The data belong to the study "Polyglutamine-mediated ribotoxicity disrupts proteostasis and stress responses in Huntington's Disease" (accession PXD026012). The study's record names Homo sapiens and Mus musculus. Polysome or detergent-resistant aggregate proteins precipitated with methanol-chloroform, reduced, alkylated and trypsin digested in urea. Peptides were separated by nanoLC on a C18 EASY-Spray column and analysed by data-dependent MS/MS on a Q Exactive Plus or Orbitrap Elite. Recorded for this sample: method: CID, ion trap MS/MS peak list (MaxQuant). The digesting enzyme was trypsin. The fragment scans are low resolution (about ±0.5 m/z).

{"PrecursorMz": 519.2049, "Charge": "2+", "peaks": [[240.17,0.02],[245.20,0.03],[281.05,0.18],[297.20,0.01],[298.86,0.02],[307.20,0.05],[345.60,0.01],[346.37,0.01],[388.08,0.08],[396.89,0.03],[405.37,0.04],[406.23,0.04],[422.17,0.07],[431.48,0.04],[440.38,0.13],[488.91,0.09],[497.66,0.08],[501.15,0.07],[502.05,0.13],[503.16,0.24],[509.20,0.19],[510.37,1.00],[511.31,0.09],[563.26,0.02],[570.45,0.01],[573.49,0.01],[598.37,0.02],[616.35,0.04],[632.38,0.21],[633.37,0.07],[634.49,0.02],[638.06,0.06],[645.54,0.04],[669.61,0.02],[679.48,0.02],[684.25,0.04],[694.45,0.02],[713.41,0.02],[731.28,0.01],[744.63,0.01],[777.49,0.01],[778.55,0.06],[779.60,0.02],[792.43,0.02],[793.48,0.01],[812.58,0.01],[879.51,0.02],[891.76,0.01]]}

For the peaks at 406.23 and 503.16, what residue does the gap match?
The interval measures 96.93 and matches proline (P), residue mass 97.05.

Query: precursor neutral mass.
The expression (m/z − 1.00728) × 2 evaluates to 1036.395 Da.

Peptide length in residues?
Peptide length = 8 residues.

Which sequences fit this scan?
1) (+43.01)-DSC(+57.02)PLDC(+57.02)K, 90%

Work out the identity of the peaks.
{"307.20": "y2", "388.08": "b3-H2O", "396.89": "y6++", "406.23": "b3", "422.17": "y3", "440.38": "y7++", "503.16": "b4", "510.37": "parent-H2O++", "616.35": "b5", "632.38": "y5", "633.37": "y5 isotope", "792.43": "y6", "793.48": "y6 isotope"}